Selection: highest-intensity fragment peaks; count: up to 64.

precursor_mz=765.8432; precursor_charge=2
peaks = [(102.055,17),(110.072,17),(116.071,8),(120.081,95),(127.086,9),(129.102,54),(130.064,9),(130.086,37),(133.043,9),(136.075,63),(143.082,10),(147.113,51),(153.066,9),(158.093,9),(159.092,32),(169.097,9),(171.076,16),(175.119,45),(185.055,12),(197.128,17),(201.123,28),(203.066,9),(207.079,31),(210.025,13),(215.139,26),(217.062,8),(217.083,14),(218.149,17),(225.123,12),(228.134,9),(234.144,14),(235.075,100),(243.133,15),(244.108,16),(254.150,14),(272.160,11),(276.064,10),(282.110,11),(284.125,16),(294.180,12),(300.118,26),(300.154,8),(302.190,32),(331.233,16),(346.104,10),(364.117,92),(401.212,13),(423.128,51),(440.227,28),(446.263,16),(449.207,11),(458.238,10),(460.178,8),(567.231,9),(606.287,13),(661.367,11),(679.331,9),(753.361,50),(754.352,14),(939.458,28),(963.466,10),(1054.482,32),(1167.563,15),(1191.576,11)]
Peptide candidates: {"M[Oxidation]SEIDSVFC[Carbamidomethyl]DIAK": "99%"}
Elemental formula: C64H103N15O24S2; Error: -1.5 ppm; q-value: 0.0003; Taxon: Phaeodactylum tricornutum; Precursor neutral mass: 1529.672 Da; Stretches of unproven order: M1-S2, S6-V7
Annotation: E immonium at 102.055; F immonium at 120.081; y1-H2O at 129.102; y1-NH3 at 130.086; C(cam) immonium at 133.043; y1 at 147.113; b2-CH4SO at 171.076; DS-H2O internal at 185.055; y2-NH3 at 201.123; DS internal at 203.066; a2 at 207.079; EI-CO internal at 215.139; b2-H2O at 217.062; SE internal at 217.083; y2 at 218.149; EI-H2O internal at 225.123; b2 at 235.075; EI internal at 243.133; C[Carbamidomethyl]D internal at 276.064; b3-CH4SO at 300.118; DIA internal at 300.154; y3 at 331.233; b3-H2O at 346.104; b3 at 364.117; y4 at 446.263; y5 at 606.287; y6 at 753.361; y8 at 939.458; y9 at 1054.482; y10 at 1167.563

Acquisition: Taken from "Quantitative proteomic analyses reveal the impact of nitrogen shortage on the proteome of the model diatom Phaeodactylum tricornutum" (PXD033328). The sample was obtained from Phaeodactylum tricornutum. The sample: strain: Pt1 CCMP2561; material: cells; time: 7 days. Digestion was done with trypsin. Run on Q Exactive HF, fragmented with HCD.